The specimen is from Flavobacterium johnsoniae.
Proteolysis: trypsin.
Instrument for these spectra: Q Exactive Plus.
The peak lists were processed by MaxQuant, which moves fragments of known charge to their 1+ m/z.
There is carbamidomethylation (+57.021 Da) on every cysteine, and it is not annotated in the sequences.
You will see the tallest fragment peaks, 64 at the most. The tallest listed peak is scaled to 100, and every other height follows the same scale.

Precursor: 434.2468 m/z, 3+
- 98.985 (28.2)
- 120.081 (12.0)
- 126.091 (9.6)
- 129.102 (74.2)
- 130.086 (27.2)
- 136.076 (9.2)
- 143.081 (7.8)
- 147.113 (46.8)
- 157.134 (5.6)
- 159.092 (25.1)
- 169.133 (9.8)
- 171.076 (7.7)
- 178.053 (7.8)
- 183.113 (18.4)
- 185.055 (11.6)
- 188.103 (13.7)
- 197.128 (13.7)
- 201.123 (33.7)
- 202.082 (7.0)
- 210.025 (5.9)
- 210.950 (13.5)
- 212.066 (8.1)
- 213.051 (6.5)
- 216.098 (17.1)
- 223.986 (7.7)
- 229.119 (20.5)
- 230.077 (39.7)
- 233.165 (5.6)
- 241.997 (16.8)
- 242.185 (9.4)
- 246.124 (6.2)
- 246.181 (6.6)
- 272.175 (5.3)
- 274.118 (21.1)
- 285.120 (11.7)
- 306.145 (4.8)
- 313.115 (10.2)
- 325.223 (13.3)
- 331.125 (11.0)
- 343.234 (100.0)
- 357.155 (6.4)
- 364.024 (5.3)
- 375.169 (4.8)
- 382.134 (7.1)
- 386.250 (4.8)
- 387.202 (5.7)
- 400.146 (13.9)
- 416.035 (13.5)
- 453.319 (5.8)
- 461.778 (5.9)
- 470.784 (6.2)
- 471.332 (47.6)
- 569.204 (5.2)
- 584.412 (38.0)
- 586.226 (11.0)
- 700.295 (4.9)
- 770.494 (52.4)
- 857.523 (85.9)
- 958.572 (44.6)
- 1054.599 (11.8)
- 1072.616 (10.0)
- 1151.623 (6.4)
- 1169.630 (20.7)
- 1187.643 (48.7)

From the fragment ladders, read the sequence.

Precursor (3+) at m/z 434.2468: neutral mass 1299.719 Da.

Here is the y series, read from the C-terminus and starting from water plus a proton (19.018):
y1 147.113: +128.095 = K
y2 246.181: +99.068 = V
y3 343.234: +97.053 = P
y4 471.332: +128.098 = K
y5 584.412: +113.080 = L/I
y6 770.494: +186.082 = W
y7 857.523: +87.029 = S
y8 958.572: +101.049 = T
y9 1072.616: +114.044 = N
y10 1187.643: +115.027 = D
End of the y ladder to MH+: 113.08 = L/I

The peptide IDNTSWIKPVK is the match, with a theoretical mass of 1299.719 Da. The steps do not tell L from I, so the letters chosen there are not shown by the ladders.

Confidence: firm
Annotated peaks: y1 147.113, y2 246.181, y3 343.234, y4 471.332, y5 584.412, y6 770.494, y7 857.523, y8 958.572, y9 1072.616, y10 1187.643, b2 229.119, y1-H2O 129.102, y1-NH3 130.086, y3-H2O 325.223, y4-H2O 453.319, y8-H2O++ 470.784, y9-H2O 1054.599, y10-H2O 1169.630, b6-NH3 700.295, a2 201.123, int PV-CO 169.133, int NT-CO 188.103, int PV 197.128, int DN-CO 202.082, int NT 216.098, int DN 230.077, int IK 242.185, int SW-CO 246.124, int SW 274.118, int DNT-H2O 313.115, int DNT 331.125, int TSW-H2O 357.155, int TSW 375.169, int SWI 387.202, immonium W 159.092